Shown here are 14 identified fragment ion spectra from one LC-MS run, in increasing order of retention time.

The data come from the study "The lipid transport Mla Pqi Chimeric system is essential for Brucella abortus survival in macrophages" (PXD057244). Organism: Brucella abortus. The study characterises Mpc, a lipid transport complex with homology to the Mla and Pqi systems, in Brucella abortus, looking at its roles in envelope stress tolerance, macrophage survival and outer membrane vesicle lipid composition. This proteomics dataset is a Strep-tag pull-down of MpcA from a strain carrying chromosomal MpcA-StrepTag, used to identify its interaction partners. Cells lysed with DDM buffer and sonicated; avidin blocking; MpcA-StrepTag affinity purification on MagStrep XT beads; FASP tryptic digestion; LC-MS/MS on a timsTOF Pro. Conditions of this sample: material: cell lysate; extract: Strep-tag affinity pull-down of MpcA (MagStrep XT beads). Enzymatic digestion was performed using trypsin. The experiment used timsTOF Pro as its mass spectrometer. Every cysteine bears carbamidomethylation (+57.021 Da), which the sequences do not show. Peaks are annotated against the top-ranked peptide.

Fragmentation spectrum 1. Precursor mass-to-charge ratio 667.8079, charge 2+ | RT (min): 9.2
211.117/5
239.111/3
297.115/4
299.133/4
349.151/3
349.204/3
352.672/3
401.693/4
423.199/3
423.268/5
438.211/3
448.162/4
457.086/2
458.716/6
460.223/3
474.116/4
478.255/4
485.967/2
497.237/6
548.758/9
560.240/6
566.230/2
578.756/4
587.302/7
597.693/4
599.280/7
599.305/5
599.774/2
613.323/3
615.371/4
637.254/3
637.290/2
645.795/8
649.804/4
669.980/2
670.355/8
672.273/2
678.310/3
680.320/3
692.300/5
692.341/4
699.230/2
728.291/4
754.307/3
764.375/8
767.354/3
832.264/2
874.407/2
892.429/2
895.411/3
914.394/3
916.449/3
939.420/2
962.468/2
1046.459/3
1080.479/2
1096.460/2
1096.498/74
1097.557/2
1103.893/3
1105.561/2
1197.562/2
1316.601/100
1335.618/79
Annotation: 678.310 -> y6; 1096.498 -> y10; 548.758 -> y10^2; 1197.562 -> y11 +T; 599.280 -> y11^2; 239.111 -> b2 +HT; 423.199 -> b4 +PS; 460.223 -> y4-17; 754.307 -> b7-17; 211.117 -> a2; 349.151 -> int(SFN)
Ranking: {"HTPSSFNSQSSR": "90%"}
Protein: Nitroreductase domain-containing protein (BruAb2_0725, Q577Q3)
Observed mass: 1333.601 Da

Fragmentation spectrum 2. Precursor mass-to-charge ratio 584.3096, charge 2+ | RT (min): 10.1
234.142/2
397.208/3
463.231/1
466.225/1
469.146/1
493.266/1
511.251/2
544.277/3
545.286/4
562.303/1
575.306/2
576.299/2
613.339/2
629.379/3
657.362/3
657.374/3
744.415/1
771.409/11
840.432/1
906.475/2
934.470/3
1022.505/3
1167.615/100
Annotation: 234.142 -> y2 +SK; 397.208 -> y3 +Y; 511.251 -> y4 +N; 544.277 -> b5; 657.362 -> b6 +I; 771.409 -> b7 +N; 934.470 -> b8 +Y; 906.475 -> a8; 575.306 -> precursor-18^2; 1167.615 -> precursor
Ranking: {"RATNTINYSK": "90%"}
Protein: aldehyde dehydrogenase (NAD(+)) (BruAb2_0325, Q579C7)
Observed mass: 1166.605 Da

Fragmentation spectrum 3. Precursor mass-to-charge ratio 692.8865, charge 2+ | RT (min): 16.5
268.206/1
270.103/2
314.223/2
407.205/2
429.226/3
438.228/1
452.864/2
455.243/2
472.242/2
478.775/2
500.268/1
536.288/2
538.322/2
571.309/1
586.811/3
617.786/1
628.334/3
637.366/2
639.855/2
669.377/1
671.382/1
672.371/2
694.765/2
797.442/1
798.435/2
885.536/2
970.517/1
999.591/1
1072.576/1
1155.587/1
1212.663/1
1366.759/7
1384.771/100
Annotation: 478.775 -> y10^2; 536.288 -> y11^2 +D; 586.811 -> y12^2 +T; 500.268 -> b5; 571.309 -> b6 +A; 628.334 -> b7 +G; 669.377 -> y6-17; 797.442 -> y8-17; 1155.587 -> y12-17; 1384.771 -> precursor
Ranking: {"LVTDAAGAAQGVRR": "90%"}
Protein: Accessory factor UbiK family protein (BruAb1_1516, Q57BZ0)
Observed mass: 1383.758 Da

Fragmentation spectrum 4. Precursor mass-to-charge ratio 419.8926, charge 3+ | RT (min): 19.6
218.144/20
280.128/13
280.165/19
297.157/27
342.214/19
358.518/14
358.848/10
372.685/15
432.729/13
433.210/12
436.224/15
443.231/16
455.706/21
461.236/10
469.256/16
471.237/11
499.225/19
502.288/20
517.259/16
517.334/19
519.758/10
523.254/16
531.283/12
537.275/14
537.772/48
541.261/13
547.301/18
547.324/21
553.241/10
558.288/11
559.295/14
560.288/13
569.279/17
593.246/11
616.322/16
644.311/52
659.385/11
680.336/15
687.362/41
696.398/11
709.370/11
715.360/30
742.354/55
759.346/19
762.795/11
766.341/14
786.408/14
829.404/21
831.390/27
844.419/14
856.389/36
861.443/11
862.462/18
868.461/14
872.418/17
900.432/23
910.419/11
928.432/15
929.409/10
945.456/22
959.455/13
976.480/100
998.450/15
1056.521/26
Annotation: 461.236 -> y4; 558.288 -> y5 +P; 861.443 -> y7 +FR; 976.480 -> y8 +D; 537.275 -> y9^2 +P; 358.518 -> y9^3; 443.231 -> y4-18; 541.261 -> y5-17; 844.419 -> y7-17; 959.455 -> y8-17; 1056.521 -> y9-17
Ranking: {"LAPDFRPENAK": "98%"}
Protein: Valine--tRNA ligase (valS, Q57DG5)
Observed mass: 1256.656 Da

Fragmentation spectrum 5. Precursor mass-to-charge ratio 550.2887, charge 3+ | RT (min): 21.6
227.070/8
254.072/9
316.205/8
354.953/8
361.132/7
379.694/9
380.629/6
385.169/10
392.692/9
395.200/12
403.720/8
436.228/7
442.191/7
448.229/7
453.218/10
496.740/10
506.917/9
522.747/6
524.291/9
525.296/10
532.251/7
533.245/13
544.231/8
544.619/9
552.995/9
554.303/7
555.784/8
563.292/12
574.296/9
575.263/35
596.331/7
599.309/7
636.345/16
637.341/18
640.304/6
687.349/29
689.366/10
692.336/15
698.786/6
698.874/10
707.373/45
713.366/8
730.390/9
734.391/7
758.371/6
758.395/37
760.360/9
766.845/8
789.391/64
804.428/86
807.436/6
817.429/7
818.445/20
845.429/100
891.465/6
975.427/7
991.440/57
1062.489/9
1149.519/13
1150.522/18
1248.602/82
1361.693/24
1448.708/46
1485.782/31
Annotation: 636.345 -> y6; 707.373 -> y7 +A; 804.428 -> y8 +P; 891.465 -> y9 +S; 1485.782 -> y16; 448.229 -> b4; 687.349 -> b7 +PAA; 758.395 -> b8 +A; 379.694 -> b8^2; 845.429 -> b9 +S; 689.366 -> y7-18; 698.874 -> y15-18^2; 734.391 -> y16-18^2; 817.429 -> a9; 544.619 -> precursor-17^3
Ranking: {"YAGRPAAASPATGLMSK": "90%"}
Protein: 2-oxoglutarate dehydrogenase E1 component (sucA, Q57AX5)
Observed mass: 1647.844 Da
Probable second peptide in the scan: DSSLVSASDPEEMKR, charge 3, m/z 550.93; its peaks: 563.292 -> y4; 692.336 -> y5; 789.391 -> y6; 1062.489 -> y9; 1149.519 -> y10; 1448.708 -> y13

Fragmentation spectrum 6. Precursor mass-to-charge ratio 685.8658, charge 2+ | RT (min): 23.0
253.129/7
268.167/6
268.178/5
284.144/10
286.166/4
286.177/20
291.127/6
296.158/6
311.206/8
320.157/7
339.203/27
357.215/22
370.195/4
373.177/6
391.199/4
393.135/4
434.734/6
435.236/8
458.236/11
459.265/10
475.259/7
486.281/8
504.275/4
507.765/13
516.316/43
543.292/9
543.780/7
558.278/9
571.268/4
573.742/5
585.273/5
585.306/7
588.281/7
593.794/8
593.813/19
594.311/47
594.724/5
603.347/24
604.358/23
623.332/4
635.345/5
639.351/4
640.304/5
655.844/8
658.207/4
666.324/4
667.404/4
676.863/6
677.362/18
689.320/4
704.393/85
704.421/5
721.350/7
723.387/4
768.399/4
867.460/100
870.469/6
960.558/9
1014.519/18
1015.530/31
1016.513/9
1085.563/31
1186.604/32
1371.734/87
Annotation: 516.316 -> y5; 603.347 -> y6 +S; 704.393 -> y7 +T; 867.460 -> y8 +Y; 1014.519 -> y9 +F; 507.765 -> y9^2; 1085.563 -> y10 +A; 543.292 -> y10^2; 1186.604 -> y11 +T; 593.813 -> y11^2; 286.177 -> b3 +AIT; 357.215 -> b4 +A; 504.275 -> b5 +F; 768.399 -> b7 +YT; 585.306 -> y11-17^2; 268.167 -> b3-18; 339.203 -> b4-18; 486.281 -> b5-18; 676.863 -> precursor-18^2; 677.362 -> precursor-17^2
Ranking: {"AITAFYTSPSGKK": "90%"}
Protein: DUF2059 domain-containing protein (BruAb1_1016, Q57DB8)
Observed mass: 1369.717 Da

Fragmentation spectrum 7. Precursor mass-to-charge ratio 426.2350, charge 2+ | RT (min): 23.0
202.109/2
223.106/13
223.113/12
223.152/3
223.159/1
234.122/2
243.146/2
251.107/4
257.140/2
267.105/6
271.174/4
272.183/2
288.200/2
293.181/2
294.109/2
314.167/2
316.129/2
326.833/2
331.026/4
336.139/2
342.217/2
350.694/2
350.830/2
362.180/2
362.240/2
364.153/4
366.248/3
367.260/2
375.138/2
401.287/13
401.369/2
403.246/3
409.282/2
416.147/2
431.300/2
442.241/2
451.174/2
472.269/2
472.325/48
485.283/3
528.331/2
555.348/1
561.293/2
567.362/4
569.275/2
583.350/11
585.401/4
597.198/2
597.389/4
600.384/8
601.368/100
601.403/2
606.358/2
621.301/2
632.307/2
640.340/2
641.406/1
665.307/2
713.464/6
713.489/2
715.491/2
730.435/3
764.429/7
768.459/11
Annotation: 288.200 -> y2 +IR; 401.287 -> y3 +I; 472.325 -> y4 +A; 601.368 -> y5 +E; 764.429 -> y6 +Y; 251.107 -> b2 +SY; 271.174 -> y2-17; 583.350 -> y5-18; 223.106 -> a2; 364.153 -> int(YEA)
Ranking: {"SYEAIIR": "99%"}
Protein: 2-isopropylmalate synthase (leuA, Q57BV2)
Observed mass: 850.455 Da

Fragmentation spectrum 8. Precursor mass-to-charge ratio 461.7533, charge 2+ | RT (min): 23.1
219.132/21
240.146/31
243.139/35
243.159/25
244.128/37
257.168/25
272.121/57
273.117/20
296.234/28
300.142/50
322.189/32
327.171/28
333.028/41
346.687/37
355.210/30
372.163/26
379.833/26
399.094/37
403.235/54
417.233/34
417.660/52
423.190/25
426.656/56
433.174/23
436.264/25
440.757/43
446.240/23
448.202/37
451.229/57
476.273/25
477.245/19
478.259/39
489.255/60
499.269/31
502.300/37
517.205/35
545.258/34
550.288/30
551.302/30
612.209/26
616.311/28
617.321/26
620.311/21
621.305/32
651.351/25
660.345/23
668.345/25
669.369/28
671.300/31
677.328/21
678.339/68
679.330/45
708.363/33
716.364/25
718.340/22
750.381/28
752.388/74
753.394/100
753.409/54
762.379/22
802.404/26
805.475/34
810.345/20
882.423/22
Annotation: 322.189 -> y2 +FR; 451.229 -> y3 +E; 550.288 -> y4 +V; 651.351 -> y5 +T; 752.388 -> y6 +T; 417.233 -> y7-18^2
Ranking: {"AVTTVEFR": "90%"}
Protein: Succinylglutamate desuccinylase/Aspartoacylase catalytic domain-containing protein (BruAb1_0312, Q57F72)
Observed mass: 921.492 Da

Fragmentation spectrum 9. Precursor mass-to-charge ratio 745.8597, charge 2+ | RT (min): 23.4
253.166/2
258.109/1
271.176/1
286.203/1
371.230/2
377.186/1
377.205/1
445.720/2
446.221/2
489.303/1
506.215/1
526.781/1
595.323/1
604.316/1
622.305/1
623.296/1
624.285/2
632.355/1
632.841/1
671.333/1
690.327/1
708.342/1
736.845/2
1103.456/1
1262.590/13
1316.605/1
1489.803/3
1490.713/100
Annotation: 506.215 -> y4; 445.720 -> y7^2 +LRD; 1262.590 -> y11; 1316.605 -> b12; 623.296 -> y11-17^2; 736.845 -> precursor-18^2; 1490.713 -> precursor; 446.221 -> y7^2 M+1
Ranking: {"IDGISDLRDESDR": "90%"}
Protein: DNA gyrase subunit A (gyrA, Q57D40)
Observed mass: 1489.705 Da

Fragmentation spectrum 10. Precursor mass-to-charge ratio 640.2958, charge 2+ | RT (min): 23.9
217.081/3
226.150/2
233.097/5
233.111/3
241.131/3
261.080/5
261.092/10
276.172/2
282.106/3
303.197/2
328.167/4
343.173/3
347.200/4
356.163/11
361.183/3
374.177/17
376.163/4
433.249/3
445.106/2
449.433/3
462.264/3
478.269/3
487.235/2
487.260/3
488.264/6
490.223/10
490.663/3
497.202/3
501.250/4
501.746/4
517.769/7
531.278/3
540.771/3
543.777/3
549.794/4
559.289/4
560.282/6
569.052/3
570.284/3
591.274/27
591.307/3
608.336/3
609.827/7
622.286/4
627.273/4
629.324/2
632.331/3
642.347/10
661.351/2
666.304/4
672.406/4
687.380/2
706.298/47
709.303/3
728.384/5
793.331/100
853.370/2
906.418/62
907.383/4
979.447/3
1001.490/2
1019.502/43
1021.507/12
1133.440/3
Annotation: 361.183 -> y3 +EGR; 490.223 -> y4 +E; 591.274 -> y5 +T; 706.298 -> y6 +D; 793.331 -> y7 +S; 906.418 -> y8 +L; 1019.502 -> y9 +I; 261.092 -> b2 +EM; 374.177 -> b3 +I; 487.260 -> b4 +L; 343.173 -> y3-18; 1001.490 -> y9-18; 501.250 -> y9-18^2; 501.746 -> y9-17^2; 356.163 -> b3-18; 233.097 -> a2; 217.081 -> int(DT)
Ranking: {"EMILSDTEEGR": "99%"}
Protein: Pyruvate, phosphate dikinase (ppdK, Q57EM2)
Observed mass: 1278.577 Da

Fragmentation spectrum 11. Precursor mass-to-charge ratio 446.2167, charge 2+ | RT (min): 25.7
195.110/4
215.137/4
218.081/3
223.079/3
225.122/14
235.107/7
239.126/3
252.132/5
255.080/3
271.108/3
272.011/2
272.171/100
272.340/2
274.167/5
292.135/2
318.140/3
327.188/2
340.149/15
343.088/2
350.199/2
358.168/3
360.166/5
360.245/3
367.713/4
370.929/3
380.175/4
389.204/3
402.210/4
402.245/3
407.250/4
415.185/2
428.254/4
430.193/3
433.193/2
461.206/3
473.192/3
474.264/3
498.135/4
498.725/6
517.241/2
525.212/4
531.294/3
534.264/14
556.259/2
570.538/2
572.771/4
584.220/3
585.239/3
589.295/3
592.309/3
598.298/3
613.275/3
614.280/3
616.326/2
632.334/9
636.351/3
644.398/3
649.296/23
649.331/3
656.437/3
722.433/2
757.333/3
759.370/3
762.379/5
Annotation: 272.171 -> y2 +PR; 534.264 -> y4 +FD; 649.296 -> y5 +D; 762.379 -> y6 +I; 358.168 -> b3 +EID; 517.241 -> y4-17; 225.122 -> b2-18; 340.149 -> b3-18; 215.137 -> a2
Ranking: {"EIDFDPR": "95%"}
Protein: DNA repair protein RecN (recN, Q57C88)
Observed mass: 890.419 Da

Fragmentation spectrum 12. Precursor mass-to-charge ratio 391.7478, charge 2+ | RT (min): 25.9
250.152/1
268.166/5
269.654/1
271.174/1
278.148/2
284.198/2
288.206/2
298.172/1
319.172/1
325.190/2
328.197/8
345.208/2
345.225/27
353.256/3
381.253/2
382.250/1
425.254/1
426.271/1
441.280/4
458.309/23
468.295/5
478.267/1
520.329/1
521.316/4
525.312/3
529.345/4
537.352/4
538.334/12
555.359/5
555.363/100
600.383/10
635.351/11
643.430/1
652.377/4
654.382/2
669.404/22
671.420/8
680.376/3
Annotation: 288.206 -> y2 +LR; 345.225 -> y3 +G; 458.309 -> y4 +I; 555.363 -> y5 +P; 669.404 -> y6 +N; 325.190 -> b3 +INP; 271.174 -> y2-17; 328.197 -> y3-17; 441.280 -> y4-17; 538.334 -> y5-17; 652.377 -> y6-17; 478.267 -> b5-17; 268.166 -> int(PIG); 284.198 -> int(IGL); 381.253 -> int(PIGL)
Ranking: {"INPIGLR": "99%"}
Protein: Small ribosomal subunit protein uS3 (rpsC, Q57CR4)
Observed mass: 781.481 Da

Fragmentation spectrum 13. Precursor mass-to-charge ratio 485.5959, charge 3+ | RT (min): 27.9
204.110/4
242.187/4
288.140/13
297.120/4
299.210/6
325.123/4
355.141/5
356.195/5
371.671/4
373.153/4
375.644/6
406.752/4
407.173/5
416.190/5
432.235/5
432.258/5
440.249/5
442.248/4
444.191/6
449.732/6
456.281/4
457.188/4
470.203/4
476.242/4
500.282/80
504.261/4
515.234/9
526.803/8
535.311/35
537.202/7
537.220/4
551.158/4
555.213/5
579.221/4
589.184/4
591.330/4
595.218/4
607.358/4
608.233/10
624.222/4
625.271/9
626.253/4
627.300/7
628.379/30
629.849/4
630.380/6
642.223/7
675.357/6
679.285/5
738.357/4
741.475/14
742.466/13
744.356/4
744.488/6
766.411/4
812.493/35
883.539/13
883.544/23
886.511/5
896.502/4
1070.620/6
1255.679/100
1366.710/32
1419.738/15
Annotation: 500.282 -> y4; 628.379 -> y5 +K; 741.475 -> y6 +L; 812.493 -> y7 +A; 406.752 -> y7^2; 883.539 -> y8 +A; 535.311 -> y9^2 +W; 1255.679 -> y11 +GE; 526.803 -> y9-17^2; 591.330 -> y10-17^2; 1366.710 -> y12-17; 555.213 -> b5-17; 625.271 -> b6-18; 626.253 -> b6-17; 242.187 -> int(LK); 355.141 -> int(GEW-18); 373.153 -> int(GEW); 442.248 -> int(WAAL); 444.191 -> int(GEWA)
Ranking: {"AQGEWAALKPVER": "99%"}
Protein: Betaine aldehyde dehydrogenase (betB, Q57EI0)
Observed mass: 1453.766 Da

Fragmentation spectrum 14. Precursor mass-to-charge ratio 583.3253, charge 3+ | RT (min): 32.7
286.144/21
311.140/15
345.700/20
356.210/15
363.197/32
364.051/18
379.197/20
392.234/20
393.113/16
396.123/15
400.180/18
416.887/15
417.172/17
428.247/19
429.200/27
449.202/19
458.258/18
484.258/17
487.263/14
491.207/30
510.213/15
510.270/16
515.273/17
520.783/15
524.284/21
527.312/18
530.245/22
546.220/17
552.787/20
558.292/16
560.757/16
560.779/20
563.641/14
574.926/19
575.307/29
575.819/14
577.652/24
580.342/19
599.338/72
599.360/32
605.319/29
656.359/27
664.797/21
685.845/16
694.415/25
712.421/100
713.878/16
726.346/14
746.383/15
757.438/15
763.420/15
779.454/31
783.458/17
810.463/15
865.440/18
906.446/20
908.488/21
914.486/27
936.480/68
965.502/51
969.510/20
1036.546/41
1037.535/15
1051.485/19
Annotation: 580.342 -> y5; 779.454 -> y7 +AQ; 908.488 -> y8 +E; 965.502 -> y9 +G; 1036.546 -> y10 +A; 575.307 -> y11^2 +L; 599.338 -> b5; 712.421 -> b6 +L; 783.458 -> b7 +A; 392.234 -> b7^2; 969.510 -> b9 +GE; 520.783 -> b10^2 +A; 345.700 -> y6-18^2; 510.270 -> y10-17^2; 694.415 -> b6-18; 577.652 -> precursor-17^3
Ranking: {"KLDELLAGEAQGFTKK": "90%"}
Protein: Small ribosomal subunit protein uS2 (rpsB, Q57CX7)
Observed mass: 1746.954 Da